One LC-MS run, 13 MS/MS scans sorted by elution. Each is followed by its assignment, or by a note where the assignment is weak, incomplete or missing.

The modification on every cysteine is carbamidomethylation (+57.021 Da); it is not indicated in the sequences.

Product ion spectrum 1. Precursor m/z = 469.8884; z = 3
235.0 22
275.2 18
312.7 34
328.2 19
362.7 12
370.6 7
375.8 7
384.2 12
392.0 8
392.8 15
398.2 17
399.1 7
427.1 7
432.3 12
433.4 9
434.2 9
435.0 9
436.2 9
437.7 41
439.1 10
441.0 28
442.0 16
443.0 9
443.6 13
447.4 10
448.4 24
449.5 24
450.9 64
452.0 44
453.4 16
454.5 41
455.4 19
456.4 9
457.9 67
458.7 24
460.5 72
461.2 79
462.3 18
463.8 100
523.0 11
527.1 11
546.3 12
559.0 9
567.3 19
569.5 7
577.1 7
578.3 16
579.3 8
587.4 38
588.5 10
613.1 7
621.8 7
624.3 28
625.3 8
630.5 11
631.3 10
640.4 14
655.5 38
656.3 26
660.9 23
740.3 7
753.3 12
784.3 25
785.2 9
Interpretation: unknown

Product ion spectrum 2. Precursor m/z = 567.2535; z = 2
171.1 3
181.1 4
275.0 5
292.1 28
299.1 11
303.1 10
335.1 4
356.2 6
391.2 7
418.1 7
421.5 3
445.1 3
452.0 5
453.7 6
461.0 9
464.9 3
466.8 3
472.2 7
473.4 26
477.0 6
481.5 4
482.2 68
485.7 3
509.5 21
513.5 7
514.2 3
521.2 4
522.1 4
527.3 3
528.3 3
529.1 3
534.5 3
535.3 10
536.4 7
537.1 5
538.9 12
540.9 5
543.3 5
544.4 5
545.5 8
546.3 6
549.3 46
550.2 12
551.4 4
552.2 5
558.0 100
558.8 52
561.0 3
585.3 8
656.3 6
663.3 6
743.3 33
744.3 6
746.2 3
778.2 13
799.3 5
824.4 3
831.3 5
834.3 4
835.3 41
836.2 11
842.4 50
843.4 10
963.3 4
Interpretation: GIQGN[Deamidated]NMDQR 70%; or GIQGNN[Deamidated]MDQR 30%
Localization is not certain.
Ion assignments (best match):
171.1 3 b(2)
181.1 4 unknown
275.0 5 unknown
292.1 28 unknown
299.1 11 b(3)
303.1 10 y(2)
335.1 4 unknown
356.2 6 b(4)
391.2 7 unknown
418.1 7 y(3)
421.5 3 unknown
445.1 3 unknown
452.0 5 unknown
453.7 6 unknown
461.0 9 unknown
464.9 3 unknown
466.8 3 unknown
472.2 7 unknown
473.4 26 y(8)-H2O 2+
477.0 6 unknown
481.5 4 unknown
482.2 68 y(8) 2+
485.7 3 unknown
509.5 21 unknown
513.5 7 unknown
514.2 3 unknown
521.2 4 unknown
522.1 4 unknown
527.3 3 unknown
528.3 3 unknown
529.1 3 unknown
534.5 3 unknown
535.3 10 unknown
536.4 7 unknown
537.1 5 unknown
538.9 12 y(9) 2+
540.9 5 unknown
543.3 5 unknown
544.4 5 unknown
545.5 8 unknown
546.3 6 unknown
549.3 46 y(4)
550.2 12 y(4) 13C
551.4 4 unknown
552.2 5 unknown
558.0 100 prec-H2O 2+
558.8 52 unknown
561.0 3 unknown
585.3 8 b(6)
656.3 6 unknown
663.3 6 y(5)
743.3 33 unknown
744.3 6 unknown
746.2 3 unknown
778.2 13 y(6)
799.3 5 unknown
824.4 3 unknown
831.3 5 b(8)
834.3 4 unknown
835.3 41 y(7)
836.2 11 y(7) 13C
842.4 50 unknown
843.4 10 unknown
963.3 4 y(8)

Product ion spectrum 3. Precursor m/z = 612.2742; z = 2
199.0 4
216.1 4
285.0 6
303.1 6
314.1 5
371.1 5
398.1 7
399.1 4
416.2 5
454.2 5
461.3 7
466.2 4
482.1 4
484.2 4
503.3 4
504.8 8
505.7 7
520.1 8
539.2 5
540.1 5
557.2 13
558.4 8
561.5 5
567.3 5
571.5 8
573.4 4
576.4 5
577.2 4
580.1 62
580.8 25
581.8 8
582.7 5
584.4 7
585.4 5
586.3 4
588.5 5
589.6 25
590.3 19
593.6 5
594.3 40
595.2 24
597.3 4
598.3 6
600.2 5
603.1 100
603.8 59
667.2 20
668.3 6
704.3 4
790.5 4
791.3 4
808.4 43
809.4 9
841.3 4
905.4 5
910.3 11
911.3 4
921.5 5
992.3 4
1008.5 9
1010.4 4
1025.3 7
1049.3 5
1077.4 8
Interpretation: [Acetyl]-RDNEFSNSGR 75%; or none of these 25%
Ion assignments:
199.0 4 b(1)
216.1 4 unknown
285.0 6 unknown
303.1 6 unknown
314.1 5 b(2)
371.1 5 unknown
398.1 7 unknown
399.1 4 unknown
416.2 5 y(4)-NH3
454.2 5 unknown
461.3 7 unknown
466.2 4 unknown
482.1 4 unknown
484.2 4 unknown
503.3 4 unknown
504.8 8 unknown
505.7 7 unknown
520.1 8 y(5)
539.2 5 b(4)-H2O
540.1 5 b(4)-NH3
557.2 13 b(4)
558.4 8 unknown
561.5 5 unknown
567.3 5 unknown
571.5 8 unknown
573.4 4 unknown
576.4 5 unknown
577.2 4 unknown
580.1 62 unknown
580.8 25 unknown
581.8 8 unknown
582.7 5 unknown
584.4 7 unknown
585.4 5 unknown
586.3 4 unknown
588.5 5 unknown
589.6 25 unknown
590.3 19 unknown
593.6 5 unknown
594.3 40 unknown
595.2 24 unknown
597.3 4 unknown
598.3 6 unknown
600.2 5 unknown
603.1 100 prec-H2O 2+
603.8 59 unknown
667.2 20 y(6)
668.3 6 y(6) 13C
704.3 4 b(5)
790.5 4 unknown
791.3 4 b(6)
808.4 43 unknown
809.4 9 unknown
841.3 4 unknown
905.4 5 b(7)
910.3 11 y(8)
911.3 4 y(8) 13C
921.5 5 unknown
992.3 4 b(8)
1008.5 9 unknown
1010.4 4 unknown
1025.3 7 y(9)
1049.3 5 b(9)
1077.4 8 unknown

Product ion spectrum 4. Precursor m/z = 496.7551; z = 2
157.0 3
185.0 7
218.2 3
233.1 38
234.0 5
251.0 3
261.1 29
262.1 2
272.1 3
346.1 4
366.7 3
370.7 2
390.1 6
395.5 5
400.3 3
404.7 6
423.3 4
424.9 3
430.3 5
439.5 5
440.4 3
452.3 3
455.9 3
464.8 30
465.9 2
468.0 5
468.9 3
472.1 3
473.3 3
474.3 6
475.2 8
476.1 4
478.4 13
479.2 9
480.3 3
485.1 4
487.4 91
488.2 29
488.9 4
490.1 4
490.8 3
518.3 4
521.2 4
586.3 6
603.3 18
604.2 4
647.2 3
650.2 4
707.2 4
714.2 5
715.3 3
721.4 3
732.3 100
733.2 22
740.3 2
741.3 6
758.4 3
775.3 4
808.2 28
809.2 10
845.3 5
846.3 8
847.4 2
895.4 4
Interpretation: FLEQEQAK 99%
Mods: none
Bond coverage: 7 of 7
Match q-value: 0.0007
Residues the ladder does not order: none
Ion assignments:
157.0 3 unknown
185.0 7 unknown
218.2 3 y(2)
233.1 38 a(2)
234.0 5 unknown
251.0 3 unknown
261.1 29 b(2)
262.1 2 unknown
272.1 3 unknown
346.1 4 y(3)
366.7 3 unknown
370.7 2 unknown
390.1 6 b(3)
395.5 5 unknown
400.3 3 unknown
404.7 6 unknown
423.3 4 unknown
424.9 3 unknown
430.3 5 unknown
439.5 5 unknown
440.4 3 unknown
452.3 3 unknown
455.9 3 unknown
464.8 30 unknown
465.9 2 unknown
468.0 5 unknown
468.9 3 unknown
472.1 3 unknown
473.3 3 unknown
474.3 6 unknown
475.2 8 y(4)
476.1 4 unknown
478.4 13 unknown
479.2 9 unknown
480.3 3 unknown
485.1 4 unknown
487.4 91 prec-H2O 2+
488.2 29 unknown
488.9 4 unknown
490.1 4 unknown
490.8 3 unknown
518.3 4 b(4)
521.2 4 unknown
586.3 6 unknown
603.3 18 y(5)
604.2 4 y(5) 13C
647.2 3 b(5)
650.2 4 unknown
707.2 4 unknown
714.2 5 y(6)-H2O
715.3 3 unknown
721.4 3 unknown
732.3 100 y(6)
733.2 22 y(6) 13C
740.3 2 unknown
741.3 6 unknown
758.4 3 unknown
775.3 4 b(6)
808.2 28 unknown
809.2 10 unknown
845.3 5 y(7)
846.3 8 b(7)
847.4 2 b(7) 13C
895.4 4 unknown

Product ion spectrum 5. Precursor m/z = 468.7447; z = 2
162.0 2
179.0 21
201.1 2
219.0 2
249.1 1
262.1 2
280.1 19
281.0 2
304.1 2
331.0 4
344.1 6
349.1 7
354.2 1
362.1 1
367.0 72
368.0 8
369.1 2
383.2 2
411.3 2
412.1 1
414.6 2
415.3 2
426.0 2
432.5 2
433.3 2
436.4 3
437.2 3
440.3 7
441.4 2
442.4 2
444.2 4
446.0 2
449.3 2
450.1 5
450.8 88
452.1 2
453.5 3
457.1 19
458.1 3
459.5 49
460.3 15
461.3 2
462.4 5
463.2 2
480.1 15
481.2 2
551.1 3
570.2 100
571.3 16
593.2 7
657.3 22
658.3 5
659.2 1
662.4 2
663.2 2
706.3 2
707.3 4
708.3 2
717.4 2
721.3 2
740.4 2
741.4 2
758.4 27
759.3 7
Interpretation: KSQLLSTC 99%
Mods: only the fixed ones
Bond coverage: 6 of 7
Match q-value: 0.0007
Residues the ladder does not order: K1-S2
Ion assignments:
162.0 2 unknown
179.0 21 y(1)
201.1 2 unknown
219.0 2 unknown
249.1 1 unknown
262.1 2 unknown
280.1 19 y(2)
281.0 2 unknown
304.1 2 unknown
331.0 4 unknown
344.1 6 b(3)
349.1 7 y(3)-H2O
354.2 1 unknown
362.1 1 unknown
367.0 72 y(3)
368.0 8 y(3) 13C
369.1 2 unknown
383.2 2 unknown
411.3 2 unknown
412.1 1 unknown
414.6 2 unknown
415.3 2 unknown
426.0 2 unknown
432.5 2 unknown
433.3 2 unknown
436.4 3 unknown
437.2 3 unknown
440.3 7 b(4)-NH3
441.4 2 b(4)-NH3 13C
442.4 2 unknown
444.2 4 unknown
446.0 2 unknown
449.3 2 unknown
450.1 5 unknown
450.8 88 unknown
452.1 2 unknown
453.5 3 unknown
457.1 19 b(4)
458.1 3 b(4) 13C
459.5 49 prec-H2O 2+
460.3 15 unknown
461.3 2 unknown
462.4 5 unknown
463.2 2 unknown
480.1 15 y(4)
481.2 2 y(4) 13C
551.1 3 unknown
570.2 100 b(5)
571.3 16 b(5) 13C
593.2 7 y(5)
657.3 22 b(6)
658.3 5 b(6) 13C
659.2 1 unknown
662.4 2 unknown
663.2 2 unknown
706.3 2 unknown
707.3 4 unknown
708.3 2 unknown
717.4 2 unknown
721.3 2 y(6)
740.4 2 b(7)-H2O
741.4 2 unknown
758.4 27 b(7)
759.3 7 b(7) 13C

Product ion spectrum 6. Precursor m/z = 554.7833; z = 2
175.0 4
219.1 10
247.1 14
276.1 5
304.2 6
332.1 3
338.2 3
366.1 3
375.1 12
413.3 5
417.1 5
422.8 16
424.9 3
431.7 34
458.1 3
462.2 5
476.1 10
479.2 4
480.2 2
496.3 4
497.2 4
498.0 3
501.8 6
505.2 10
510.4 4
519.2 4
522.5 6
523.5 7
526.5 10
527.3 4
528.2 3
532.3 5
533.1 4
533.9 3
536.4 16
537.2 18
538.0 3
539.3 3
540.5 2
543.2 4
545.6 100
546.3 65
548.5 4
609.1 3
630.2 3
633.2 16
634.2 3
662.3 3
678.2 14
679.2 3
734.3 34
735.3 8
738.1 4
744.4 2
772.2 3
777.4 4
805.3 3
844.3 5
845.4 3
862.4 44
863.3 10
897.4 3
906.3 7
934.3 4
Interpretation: VFQTSELER 99%
Mods: none
Bond coverage: 7 of 8
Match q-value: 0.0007
Residues the ladder does not order: S5-E6
Ion assignments:
175.0 4 y(1)
219.1 10 a(2)
247.1 14 b(2)
276.1 5 unknown
304.2 6 y(2)
332.1 3 unknown
338.2 3 unknown
366.1 3 unknown
375.1 12 b(3)
413.3 5 unknown
417.1 5 y(3)
422.8 16 y(7)-H2O 2+
424.9 3 unknown
431.7 34 y(7) 2+
458.1 3 b(4)-H2O
462.2 5 unknown
476.1 10 b(4)
479.2 4 unknown
480.2 2 unknown
496.3 4 unknown
497.2 4 unknown
498.0 3 unknown
501.8 6 unknown
505.2 10 y(8) 2+
510.4 4 unknown
519.2 4 unknown
522.5 6 unknown
523.5 7 unknown
526.5 10 unknown
527.3 4 unknown
528.2 3 unknown
532.3 5 unknown
533.1 4 unknown
533.9 3 unknown
536.4 16 unknown
537.2 18 unknown
538.0 3 unknown
539.3 3 unknown
540.5 2 unknown
543.2 4 unknown
545.6 100 prec-H2O 2+
546.3 65 unknown
548.5 4 unknown
609.1 3 unknown
630.2 3 unknown
633.2 16 y(5)
634.2 3 y(5) 13C
662.3 3 unknown
678.2 14 unknown
679.2 3 unknown
734.3 34 y(6)
735.3 8 y(6) 13C
738.1 4 unknown
744.4 2 unknown
772.2 3 unknown
777.4 4 a(7)
805.3 3 b(7)
844.3 5 y(7)-H2O
845.4 3 unknown
862.4 44 y(7)
863.3 10 y(7) 13C
897.4 3 unknown
906.3 7 unknown
934.3 4 b(8)

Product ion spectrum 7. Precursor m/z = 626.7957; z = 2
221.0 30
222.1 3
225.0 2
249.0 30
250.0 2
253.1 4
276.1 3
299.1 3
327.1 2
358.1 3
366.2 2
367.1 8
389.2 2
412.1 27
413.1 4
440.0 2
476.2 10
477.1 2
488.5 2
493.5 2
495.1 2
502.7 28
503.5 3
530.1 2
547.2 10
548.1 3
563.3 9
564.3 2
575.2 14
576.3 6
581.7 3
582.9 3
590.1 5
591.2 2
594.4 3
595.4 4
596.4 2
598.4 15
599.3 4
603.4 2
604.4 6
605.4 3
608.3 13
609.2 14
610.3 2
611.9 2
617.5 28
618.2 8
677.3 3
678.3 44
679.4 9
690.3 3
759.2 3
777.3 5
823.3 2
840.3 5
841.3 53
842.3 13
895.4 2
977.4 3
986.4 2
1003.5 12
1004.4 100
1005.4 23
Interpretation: TFYYN[Deamidated]SSLTR 98%
Mods: deamidation on N5
Bond coverage: 7 of 9
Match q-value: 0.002
Residues the ladder does not order: T1-F2, T9-R10
Ion assignments:
221.0 30 a(2)
222.1 3 unknown
225.0 2 unknown
249.0 30 b(2)
250.0 2 unknown
253.1 4 unknown
276.1 3 y(2)
299.1 3 unknown
327.1 2 unknown
358.1 3 unknown
366.2 2 unknown
367.1 8 unknown
389.2 2 y(3)
412.1 27 b(3)
413.1 4 b(3) 13C
440.0 2 unknown
476.2 10 y(4)
477.1 2 y(4) 13C
488.5 2 unknown
493.5 2 unknown
495.1 2 unknown
502.7 28 y(8) 2+
503.5 3 unknown
530.1 2 unknown
547.2 10 a(4)
548.1 3 unknown
563.3 9 y(5)
564.3 2 y(5) 13C
575.2 14 b(4)
576.3 6 unknown
581.7 3 unknown
582.9 3 unknown
590.1 5 unknown
591.2 2 unknown
594.4 3 unknown
595.4 4 unknown
596.4 2 unknown
598.4 15 unknown
599.3 4 unknown
603.4 2 unknown
604.4 6 unknown
605.4 3 unknown
608.3 13 unknown
609.2 14 unknown
610.3 2 unknown
611.9 2 unknown
617.5 28 prec-H2O 2+
618.2 8 unknown
677.3 3 unknown
678.3 44 y(6)
679.4 9 y(6) 13C
690.3 3 b(5)
759.2 3 b(6)-H2O
777.3 5 b(6)
823.3 2 y(7)-H2O
840.3 5 unknown
841.3 53 y(7)
842.3 13 y(7) 13C
895.4 2 unknown
977.4 3 b(8)
986.4 2 y(8)-H2O
1003.5 12 unknown
1004.4 100 y(8)
1005.4 23 y(8) 13C

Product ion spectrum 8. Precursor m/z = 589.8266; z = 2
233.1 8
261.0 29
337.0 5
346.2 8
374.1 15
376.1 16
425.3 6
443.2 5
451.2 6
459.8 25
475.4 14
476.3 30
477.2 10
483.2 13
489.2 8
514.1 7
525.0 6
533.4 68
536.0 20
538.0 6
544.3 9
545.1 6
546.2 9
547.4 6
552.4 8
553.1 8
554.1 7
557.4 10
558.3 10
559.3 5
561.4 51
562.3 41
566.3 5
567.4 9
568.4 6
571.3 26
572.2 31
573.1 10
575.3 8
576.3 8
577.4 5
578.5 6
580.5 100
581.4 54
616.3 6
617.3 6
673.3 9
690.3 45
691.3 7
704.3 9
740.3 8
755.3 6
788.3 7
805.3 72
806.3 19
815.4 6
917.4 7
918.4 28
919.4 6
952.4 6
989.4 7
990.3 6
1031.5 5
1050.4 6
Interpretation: [Acetyl]-AFIDQSSLKK 85%; or none of these 15%
Mods: acetylation on the N-terminus
Bond coverage: 6 of 9
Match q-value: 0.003
Residues the ladder does not order: S7-K10
Ion assignments:
233.1 8 a(2)
261.0 29 b(2)
337.0 5 unknown
346.2 8 unknown
374.1 15 b(3)
376.1 16 unknown
425.3 6 unknown
443.2 5 unknown
451.2 6 unknown
459.8 25 y(8) 2+
475.4 14 y(4)
476.3 30 unknown
477.2 10 unknown
483.2 13 unknown
489.2 8 b(4)
514.1 7 unknown
525.0 6 unknown
533.4 68 y(9) 2+
536.0 20 unknown
538.0 6 unknown
544.3 9 y(5)-H2O
545.1 6 unknown
546.2 9 unknown
547.4 6 unknown
552.4 8 unknown
553.1 8 unknown
554.1 7 unknown
557.4 10 unknown
558.3 10 unknown
559.3 5 unknown
561.4 51 unknown
562.3 41 y(5)
566.3 5 unknown
567.4 9 unknown
568.4 6 unknown
571.3 26 unknown
572.2 31 unknown
573.1 10 unknown
575.3 8 unknown
576.3 8 unknown
577.4 5 unknown
578.5 6 unknown
580.5 100 prec-H2O 2+
581.4 54 unknown
616.3 6 unknown
617.3 6 b(5)
673.3 9 y(6)-NH3
690.3 45 y(6)
691.3 7 y(6) 13C
704.3 9 b(6)
740.3 8 unknown
755.3 6 unknown
788.3 7 y(7)-NH3
805.3 72 y(7)
806.3 19 y(7) 13C
815.4 6 unknown
917.4 7 unknown
918.4 28 y(8)
919.4 6 y(8) 13C
952.4 6 unknown
989.4 7 unknown
990.3 6 unknown
1031.5 5 unknown
1050.4 6 unknown

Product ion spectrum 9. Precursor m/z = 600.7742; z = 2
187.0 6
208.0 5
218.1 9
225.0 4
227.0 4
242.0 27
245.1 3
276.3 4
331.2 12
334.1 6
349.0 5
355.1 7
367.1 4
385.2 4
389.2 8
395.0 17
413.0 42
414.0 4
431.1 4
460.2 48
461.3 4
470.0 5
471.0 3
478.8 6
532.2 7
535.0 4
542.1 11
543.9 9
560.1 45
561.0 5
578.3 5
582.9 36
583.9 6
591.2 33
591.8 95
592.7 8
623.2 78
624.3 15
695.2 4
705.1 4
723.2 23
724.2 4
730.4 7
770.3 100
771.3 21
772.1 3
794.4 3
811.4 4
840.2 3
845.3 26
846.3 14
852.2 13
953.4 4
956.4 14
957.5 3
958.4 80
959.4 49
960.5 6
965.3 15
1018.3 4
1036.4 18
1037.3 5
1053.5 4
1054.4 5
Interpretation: EN[Deamidated]GEFYELAK 98%
Mods: deamidation on N2
Bond coverage: 6 of 9
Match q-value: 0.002
Residues the ladder does not order: E1-N2, G3-E4, A9-K10
Ion assignments:
187.0 6 unknown
208.0 5 unknown
218.1 9 y(2)
225.0 4 unknown
227.0 4 b(2)-H2O
242.0 27 unknown
245.1 3 b(2)
276.3 4 unknown
331.2 12 y(3)
334.1 6 unknown
349.0 5 unknown
355.1 7 unknown
367.1 4 unknown
385.2 4 unknown
389.2 8 unknown
395.0 17 unknown
413.0 42 b(4)-H2O
414.0 4 unknown
431.1 4 b(4)
460.2 48 y(4)
461.3 4 y(4) 13C
470.0 5 unknown
471.0 3 unknown
478.8 6 y(8) 2+
532.2 7 unknown
535.0 4 unknown
542.1 11 unknown
543.9 9 unknown
560.1 45 b(5)-H2O
561.0 5 b(5)-H2O 13C
578.3 5 unknown
582.9 36 unknown
583.9 6 unknown
591.2 33 unknown
591.8 95 prec-H2O 2+
592.7 8 unknown
623.2 78 y(5)
624.3 15 y(5) 13C
695.2 4 unknown
705.1 4 unknown
723.2 23 b(6)-H2O
724.2 4 unknown
730.4 7 unknown
770.3 100 y(6)
771.3 21 y(6) 13C
772.1 3 unknown
794.4 3 unknown
811.4 4 unknown
840.2 3 unknown
845.3 26 unknown
846.3 14 unknown
852.2 13 b(7)-H2O
953.4 4 unknown
956.4 14 y(8)
957.5 3 y(8) 13C
958.4 80 unknown
959.4 49 unknown
960.5 6 unknown
965.3 15 b(8)-H2O
1018.3 4 unknown
1036.4 18 b(9)-H2O
1037.3 5 unknown
1053.5 4 y(9)-H2O
1054.4 5 unknown

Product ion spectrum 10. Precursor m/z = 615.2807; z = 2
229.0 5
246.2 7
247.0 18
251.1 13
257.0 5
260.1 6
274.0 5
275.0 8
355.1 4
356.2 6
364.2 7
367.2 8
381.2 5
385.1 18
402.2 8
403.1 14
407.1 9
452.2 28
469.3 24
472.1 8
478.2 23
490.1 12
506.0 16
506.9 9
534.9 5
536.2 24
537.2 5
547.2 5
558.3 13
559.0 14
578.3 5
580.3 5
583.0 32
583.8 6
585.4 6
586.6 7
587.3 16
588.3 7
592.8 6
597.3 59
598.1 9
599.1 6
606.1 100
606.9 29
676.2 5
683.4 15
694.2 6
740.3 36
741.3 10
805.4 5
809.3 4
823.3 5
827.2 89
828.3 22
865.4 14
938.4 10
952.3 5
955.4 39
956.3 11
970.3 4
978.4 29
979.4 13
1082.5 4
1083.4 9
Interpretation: CLQ[Deamidated]SGFEM[Oxidation]LK 55%; or none of these 45%
Ion assignments:
229.0 5 unknown
246.2 7 a(2)
247.0 18 unknown
251.1 13 unknown
257.0 5 b(2)-NH3
260.1 6 y(2)
274.0 5 b(2)
275.0 8 unknown
355.1 4 unknown
356.2 6 unknown
364.2 7 unknown
367.2 8 unknown
381.2 5 unknown
385.1 18 b(3)-H2O
402.2 8 unknown
403.1 14 b(3)
407.1 9 y(3)
452.2 28 unknown
469.3 24 unknown
472.1 8 b(4)-H2O
478.2 23 unknown
490.1 12 b(4)
506.0 16 unknown
506.9 9 unknown
534.9 5 unknown
536.2 24 y(4)
537.2 5 y(4) 13C
547.2 5 b(5)
558.3 13 unknown
559.0 14 unknown
578.3 5 unknown
580.3 5 unknown
583.0 32 unknown
583.8 6 unknown
585.4 6 unknown
586.6 7 unknown
587.3 16 unknown
588.3 7 unknown
592.8 6 unknown
597.3 59 unknown
598.1 9 unknown
599.1 6 unknown
606.1 100 prec-H2O 2+
606.9 29 unknown
676.2 5 b(6)-H2O
683.4 15 y(5)
694.2 6 b(6)
740.3 36 y(6)
741.3 10 y(6) 13C
805.4 5 b(7)-H2O
809.3 4 y(7)-H2O
823.3 5 b(7)
827.2 89 y(7)
828.3 22 y(7) 13C
865.4 14 unknown
938.4 10 y(8)-H2O
952.3 5 b(8)-H2O
955.4 39 unknown
956.3 11 y(8)
970.3 4 b(8)
978.4 29 unknown
979.4 13 unknown
1082.5 4 unknown
1083.4 9 b(9)

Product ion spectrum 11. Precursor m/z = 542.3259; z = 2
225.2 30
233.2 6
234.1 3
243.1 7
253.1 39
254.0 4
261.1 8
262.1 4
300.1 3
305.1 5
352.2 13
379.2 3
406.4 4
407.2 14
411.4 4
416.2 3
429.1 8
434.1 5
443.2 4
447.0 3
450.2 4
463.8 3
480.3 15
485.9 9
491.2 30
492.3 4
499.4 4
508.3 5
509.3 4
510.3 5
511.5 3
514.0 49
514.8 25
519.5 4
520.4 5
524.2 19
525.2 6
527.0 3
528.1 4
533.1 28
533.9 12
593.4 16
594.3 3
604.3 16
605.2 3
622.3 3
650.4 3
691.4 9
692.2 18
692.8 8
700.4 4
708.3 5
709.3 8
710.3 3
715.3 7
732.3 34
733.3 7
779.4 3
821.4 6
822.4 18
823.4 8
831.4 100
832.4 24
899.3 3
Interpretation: [Delta:H(2)C(2)]-ILVQLGETGK 85%; or none of these 15%
Mods: an acetaldehyde adduct on the N-terminus
Bond coverage: 6 of 9
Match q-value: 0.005
Residues the ladder does not order: I1-L2, T8-K10
Ion assignments:
225.2 30 a(2)
233.2 6 unknown
234.1 3 unknown
243.1 7 unknown
253.1 39 b(2)
254.0 4 unknown
261.1 8 unknown
262.1 4 unknown
300.1 3 unknown
305.1 5 y(3)
352.2 13 b(3)
379.2 3 unknown
406.4 4 unknown
407.2 14 y(8)-H2O 2+
411.4 4 unknown
416.2 3 unknown
429.1 8 unknown
434.1 5 y(4)
443.2 4 unknown
447.0 3 unknown
450.2 4 unknown
463.8 3 unknown
480.3 15 b(4)
485.9 9 unknown
491.2 30 y(5)
492.3 4 y(5) 13C
499.4 4 unknown
508.3 5 unknown
509.3 4 unknown
510.3 5 unknown
511.5 3 unknown
514.0 49 unknown
514.8 25 unknown
519.5 4 unknown
520.4 5 unknown
524.2 19 unknown
525.2 6 unknown
527.0 3 unknown
528.1 4 unknown
533.1 28 prec-H2O 2+
533.9 12 unknown
593.4 16 b(5)
594.3 3 b(5) 13C
604.3 16 y(6)
605.2 3 y(6) 13C
622.3 3 unknown
650.4 3 b(6)
691.4 9 unknown
692.2 18 unknown
692.8 8 unknown
700.4 4 unknown
708.3 5 unknown
709.3 8 unknown
710.3 3 unknown
715.3 7 y(7)-NH3
732.3 34 y(7)
733.3 7 y(7) 13C
779.4 3 b(7)
821.4 6 unknown
822.4 18 unknown
823.4 8 unknown
831.4 100 y(8)
832.4 24 y(8) 13C
899.3 3 unknown

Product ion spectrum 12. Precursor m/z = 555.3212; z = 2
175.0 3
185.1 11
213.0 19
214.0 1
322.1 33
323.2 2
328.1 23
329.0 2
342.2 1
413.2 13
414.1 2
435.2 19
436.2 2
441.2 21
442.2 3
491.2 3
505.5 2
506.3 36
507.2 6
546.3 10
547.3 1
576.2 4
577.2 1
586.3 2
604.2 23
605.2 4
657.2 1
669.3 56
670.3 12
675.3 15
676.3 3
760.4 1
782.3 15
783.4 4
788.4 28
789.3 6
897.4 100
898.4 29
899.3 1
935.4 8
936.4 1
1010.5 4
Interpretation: VLDLYALFR 99%
Mods: none
Bond coverage: 8 of 8
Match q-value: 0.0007
Residues the ladder does not order: none
Ion assignments:
175.0 3 y(1)
185.1 11 a(2)
213.0 19 b(2)
214.0 1 unknown
322.1 33 y(2)
323.2 2 unknown
328.1 23 b(3)
329.0 2 unknown
342.2 1 unknown
413.2 13 a(4)
414.1 2 unknown
435.2 19 y(3)
436.2 2 y(3) 13C
441.2 21 b(4)
442.2 3 b(4) 13C
491.2 3 unknown
505.5 2 unknown
506.3 36 y(4)
507.2 6 y(4) 13C
546.3 10 prec-H2O 2+
547.3 1 unknown
576.2 4 a(5)
577.2 1 unknown
586.3 2 unknown
604.2 23 b(5)
605.2 4 b(5) 13C
657.2 1 b(6)-H2O
669.3 56 y(5)
670.3 12 y(5) 13C
675.3 15 b(6)
676.3 3 b(6) 13C
760.4 1 unknown
782.3 15 y(6)
783.4 4 y(6) 13C
788.4 28 b(7)
789.3 6 b(7) 13C
897.4 100 y(7)
898.4 29 y(7) 13C
899.3 1 unknown
935.4 8 b(8)
936.4 1 b(8) 13C
1010.5 4 y(8)

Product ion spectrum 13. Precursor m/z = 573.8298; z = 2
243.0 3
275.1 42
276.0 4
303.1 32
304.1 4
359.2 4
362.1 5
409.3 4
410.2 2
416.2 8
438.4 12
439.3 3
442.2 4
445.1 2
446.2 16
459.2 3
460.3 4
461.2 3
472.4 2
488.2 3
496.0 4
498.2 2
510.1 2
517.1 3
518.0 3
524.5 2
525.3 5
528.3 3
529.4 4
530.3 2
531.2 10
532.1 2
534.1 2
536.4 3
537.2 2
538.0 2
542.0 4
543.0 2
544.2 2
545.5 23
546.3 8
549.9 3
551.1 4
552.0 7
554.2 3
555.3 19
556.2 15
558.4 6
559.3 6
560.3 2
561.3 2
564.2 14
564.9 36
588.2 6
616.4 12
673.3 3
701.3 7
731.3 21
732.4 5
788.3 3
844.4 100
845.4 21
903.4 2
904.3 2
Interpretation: [Delta:H(2)C(2)]-YILDGISALR 85%; or none of these 15%
Mods: an acetaldehyde adduct on the N-terminus
Bond coverage: 6 of 9
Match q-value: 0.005
Residues the ladder does not order: Y1-I2, A8-R10
Ion assignments:
243.0 3 unknown
275.1 42 a(2)
276.0 4 unknown
303.1 32 b(2)
304.1 4 unknown
359.2 4 y(3)
362.1 5 unknown
409.3 4 unknown
410.2 2 unknown
416.2 8 b(3)
438.4 12 unknown
439.3 3 unknown
442.2 4 unknown
445.1 2 unknown
446.2 16 y(4)
459.2 3 unknown
460.3 4 unknown
461.2 3 unknown
472.4 2 unknown
488.2 3 unknown
496.0 4 unknown
498.2 2 unknown
510.1 2 unknown
517.1 3 unknown
518.0 3 unknown
524.5 2 unknown
525.3 5 unknown
528.3 3 unknown
529.4 4 unknown
530.3 2 unknown
531.2 10 b(4)
532.1 2 b(4) 13C
534.1 2 unknown
536.4 3 unknown
537.2 2 unknown
538.0 2 unknown
542.0 4 unknown
543.0 2 unknown
544.2 2 unknown
545.5 23 unknown
546.3 8 unknown
549.9 3 unknown
551.1 4 unknown
552.0 7 unknown
554.2 3 unknown
555.3 19 unknown
556.2 15 unknown
558.4 6 unknown
559.3 6 y(5)
560.3 2 unknown
561.3 2 unknown
564.2 14 unknown
564.9 36 prec-H2O 2+
588.2 6 b(5)
616.4 12 y(6)
673.3 3 a(6)
701.3 7 b(6)
731.3 21 y(7)
732.4 5 y(7) 13C
788.3 3 unknown
844.4 100 y(8)
845.4 21 y(8) 13C
903.4 2 unknown
904.3 2 unknown

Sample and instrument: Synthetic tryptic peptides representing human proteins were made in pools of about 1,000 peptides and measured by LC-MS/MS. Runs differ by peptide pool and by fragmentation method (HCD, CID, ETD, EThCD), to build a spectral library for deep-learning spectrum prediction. Fragmentation by CID; spectra measured on Orbitrap Fusion ETD. Fragments were measured at unit resolution, so match them within 0.5 m/z. The sample consists of synthetic peptides.